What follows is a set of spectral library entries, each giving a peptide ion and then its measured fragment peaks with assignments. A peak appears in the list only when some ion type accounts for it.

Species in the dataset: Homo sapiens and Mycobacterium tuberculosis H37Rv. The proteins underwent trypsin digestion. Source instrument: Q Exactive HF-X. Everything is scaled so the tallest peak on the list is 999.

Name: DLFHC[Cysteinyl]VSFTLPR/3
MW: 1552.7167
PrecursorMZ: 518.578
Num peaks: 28
110.07 717 imm. H
120.08 999 imm. F
175.12 258 y1
187.14 123 internal TL-CO
197.13 61 internal TL-H2O
201.12 829 a2
215.14 158 internal TL
229.12 128 b2
255.15 268 y2-NH3
257.14 122 internal FH-CO
272.17 498 y2
285.13 276 internal FH
360.08 59 internal HC[Cysteinyl]
385.26 287 y3
486.30 821 y4
507.15 70 internal FHC[Cysteinyl]
513.25 125 b4
589.77 78 y9 2+
615.36 71 y5-H2O
633.37 257 y5
702.39 64 y6-H2O
720.40 295 y6
735.26 64 b5
819.47 109 y7
834.33 71 b6
903.35 74 b7-H2O
921.36 72 b7
1041.48 156 y8
Confidence in the match: 90%

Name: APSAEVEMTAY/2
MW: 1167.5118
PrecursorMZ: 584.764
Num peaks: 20
102.06 62 imm. E
104.05 134 imm. M
136.07 611 imm. Y
141.10 47 a2
169.10 60 b2
182.08 999 y1
238.12 53 b3-H2O
253.12 230 y2
256.13 71 b3
327.17 44 b4
385.17 211 internal PSAE
438.20 39 b5-H2O
456.21 102 b5
484.24 130 internal PSAEV
527.28 57 a6
555.28 141 b6
613.28 128 internal PSAEVE
684.32 273 b7
815.36 55 b8
898.40 136 b9-H2O
Confidence in the match: 99%

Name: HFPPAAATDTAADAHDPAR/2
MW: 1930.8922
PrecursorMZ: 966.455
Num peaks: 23
110.07 89 imm. H
175.12 55 y1
257.14 140 a2
266.15 14 internal PPA
285.13 179 b2
337.19 32 internal PPAA
343.21 207 y3
408.22 21 internal PPAAA
666.33 99 y6
691.81 23 y14 2+
775.86 64 y16 2+
815.38 32 y17-H2O 2+
824.39 999 y17 2+
897.92 27 y18 2+
1024.48 51 y10
1139.51 29 y11
1240.55 35 y12
1311.59 31 y13
1382.63 24 y14
1453.66 33 y15
1550.71 54 y16
1589.70 32 b16
1647.77 185 y17
Confidence in the match: 99%

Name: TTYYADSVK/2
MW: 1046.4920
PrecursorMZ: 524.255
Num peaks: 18
129.10 334 y1-H2O
130.09 679 y1-NH3
136.08 999 imm. Y
147.11 268 y1
175.11 605 a2
185.09 220 b2-H2O
203.10 324 b2
246.18 62 y2
299.14 173 internal YY-CO
327.14 64 internal YY
333.21 153 y3
348.16 86 b3-H2O
448.24 145 y4
513.20 52 internal YYAD
519.28 314 y5
682.34 613 y6
845.41 723 y7
946.45 68 y8
Confidence in the match: 99%

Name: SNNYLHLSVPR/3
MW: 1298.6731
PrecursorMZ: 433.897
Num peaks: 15
110.07 999 imm. H
136.07 383 imm. Y
175.12 175 y1
184.07 76 b2-H2O
185.05 160 b2-NH3
202.08 285 b2
255.15 192 y2-NH3
272.17 335 y2
354.71 600 y6 2+
371.24 96 y3
411.25 96 y7 2+
458.27 741 y4
571.35 820 y5
708.41 666 y6
821.50 199 y7
Confidence in the match: 99%